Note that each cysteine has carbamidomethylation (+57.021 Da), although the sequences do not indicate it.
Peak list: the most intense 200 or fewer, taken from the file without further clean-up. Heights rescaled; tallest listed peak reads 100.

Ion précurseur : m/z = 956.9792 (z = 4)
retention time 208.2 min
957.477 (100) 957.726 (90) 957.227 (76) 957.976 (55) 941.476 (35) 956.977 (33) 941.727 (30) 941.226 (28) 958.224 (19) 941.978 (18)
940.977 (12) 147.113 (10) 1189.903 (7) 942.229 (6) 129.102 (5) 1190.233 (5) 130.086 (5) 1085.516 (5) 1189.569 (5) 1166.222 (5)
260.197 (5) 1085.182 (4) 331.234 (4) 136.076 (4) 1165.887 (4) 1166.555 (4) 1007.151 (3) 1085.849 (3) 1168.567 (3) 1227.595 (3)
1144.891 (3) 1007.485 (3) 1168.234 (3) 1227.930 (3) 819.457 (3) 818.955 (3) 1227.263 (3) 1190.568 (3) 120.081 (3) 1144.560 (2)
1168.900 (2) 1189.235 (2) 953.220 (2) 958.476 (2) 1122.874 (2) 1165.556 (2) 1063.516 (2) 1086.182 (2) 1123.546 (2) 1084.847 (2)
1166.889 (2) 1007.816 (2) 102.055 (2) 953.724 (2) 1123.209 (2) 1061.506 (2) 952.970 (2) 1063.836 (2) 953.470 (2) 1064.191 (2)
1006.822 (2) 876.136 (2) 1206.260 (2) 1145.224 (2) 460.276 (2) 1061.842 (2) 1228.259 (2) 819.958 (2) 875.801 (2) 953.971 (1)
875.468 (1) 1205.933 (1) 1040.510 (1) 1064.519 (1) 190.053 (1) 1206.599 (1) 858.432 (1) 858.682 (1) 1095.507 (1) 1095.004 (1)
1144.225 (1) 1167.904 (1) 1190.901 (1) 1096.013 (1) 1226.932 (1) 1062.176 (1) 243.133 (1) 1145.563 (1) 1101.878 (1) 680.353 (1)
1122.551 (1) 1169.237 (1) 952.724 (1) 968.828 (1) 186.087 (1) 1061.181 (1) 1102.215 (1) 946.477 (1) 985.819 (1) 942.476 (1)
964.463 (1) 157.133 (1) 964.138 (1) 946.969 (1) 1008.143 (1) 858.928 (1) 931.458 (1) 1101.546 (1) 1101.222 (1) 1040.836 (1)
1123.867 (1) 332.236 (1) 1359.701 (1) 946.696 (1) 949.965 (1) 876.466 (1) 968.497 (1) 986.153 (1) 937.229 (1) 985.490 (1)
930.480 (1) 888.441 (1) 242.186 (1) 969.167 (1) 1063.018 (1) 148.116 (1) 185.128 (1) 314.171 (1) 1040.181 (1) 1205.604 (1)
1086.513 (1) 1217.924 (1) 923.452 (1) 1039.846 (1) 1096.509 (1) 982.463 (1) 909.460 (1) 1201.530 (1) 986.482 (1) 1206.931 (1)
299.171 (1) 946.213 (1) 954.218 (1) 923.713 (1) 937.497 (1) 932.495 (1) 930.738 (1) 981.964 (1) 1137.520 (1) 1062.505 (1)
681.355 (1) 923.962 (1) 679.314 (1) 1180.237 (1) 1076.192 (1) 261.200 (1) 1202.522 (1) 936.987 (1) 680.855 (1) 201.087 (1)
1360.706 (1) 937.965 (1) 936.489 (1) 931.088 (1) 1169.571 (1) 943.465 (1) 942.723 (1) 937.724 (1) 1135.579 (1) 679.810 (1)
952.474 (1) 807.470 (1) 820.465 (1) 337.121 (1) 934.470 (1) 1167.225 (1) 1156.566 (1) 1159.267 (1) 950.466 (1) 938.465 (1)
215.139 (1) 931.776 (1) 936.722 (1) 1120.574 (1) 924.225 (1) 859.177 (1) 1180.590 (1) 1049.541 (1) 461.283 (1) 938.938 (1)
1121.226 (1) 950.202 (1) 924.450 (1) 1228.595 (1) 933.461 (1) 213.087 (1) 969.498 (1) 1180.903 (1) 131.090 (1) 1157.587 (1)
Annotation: 102.055 (imm E), 120.081 (imm F), 129.102 (y1-H2O), 130.086 (y1-NH3), 131.090 (y1-NH3+i), 136.076 (imm Y), 147.113 (y1), 148.116 (y1+i), 190.053 (b1), 242.186 (y2-H2O), 260.197 (y2), 261.200 (y2+i), 314.171 (int. AIE), 331.234 (y3), 332.236 (y3+i), 337.121 (b2), 460.276 (y4), 461.283 (y4+i), 679.314 (b10^2), 679.810 (b10^2+i), 807.470 (y7), 818.955 (y14^2), 819.457 (y14^2+i), 819.958 (y14^2+2i), 820.465 (y14^2+3i), 875.468 (y23^3), 875.801 (y23^3+i), 876.136 (y23^3+2i), 876.466 (y23^3+3i), 936.489 (y8), 940.977 (p-CH4SO^4), 941.226 (p-CH4SO^4+i), 941.476 (p-CH4SO^4+2i), 941.727 (p-CH4SO^4+3i), 952.474 (p-H2O^4), 952.724 (p-NH3^4), 952.970 (p-NH3^4+i), 953.220 (p-NH3^4+2i), 953.470 (p-NH3^4+3i), 956.977 (p^4), 957.227 (p^4+i), 957.477 (p^4+2i), 957.726 (p^4+3i), 981.964 (b16^2), 982.463 (b16^2+i), 1006.822 (b25^3), 1007.151 (b25^3+i), 1007.485 (b25^3+2i), 1007.816 (b25^3+3i), 1061.181 (b26^3), 1084.847 (b27^3), 1085.182 (b27^3+i), 1085.516 (b27^3+2i), 1085.849 (b27^3+3i), 1095.004 (b18^2), 1095.507 (b18^2+i), 1096.013 (b18^2+2i), 1096.509 (b18^2+3i), 1122.551 (b28^3), 1137.520 (b9-CH4SO), 1165.556 (b29^3), 1165.887 (b29^3+i), 1166.222 (b29^3+2i), 1166.555 (b29^3+3i), 1189.235 (b30^3), 1189.569 (b30^3+i), 1189.903 (b30^3+2i), 1190.233 (b30^3+3i), 1201.530 (b9), 1226.932 (b31^3), 1227.263 (b31^3+i), 1227.595 (b31^3+2i), 1227.930 (b31^3+3i)
Plausible peptides:
1. [+42.0106]-M[+15.9949]FLTRSEYDRGVNTFSPEGRLFQVEYAIEAIK (90%)
Mass error: -0.1 ppm | Intensity explained: 72% | Backbone bonds with an ion: 14 of 31 | Protein: Proteasome subunit alpha type-5 (PSMA5, P28066) | Precursor neutral mass: 3823.888 Da | Order not fixed by the main ion series: L3-D9, G11-S16, P17-E18, G19-V24

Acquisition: The sample was obtained from Homo sapiens. The sample: method: Q Exactive, LC-MS/MS. Protein digestion was performed with trypsin. Fragmentation used: HCD.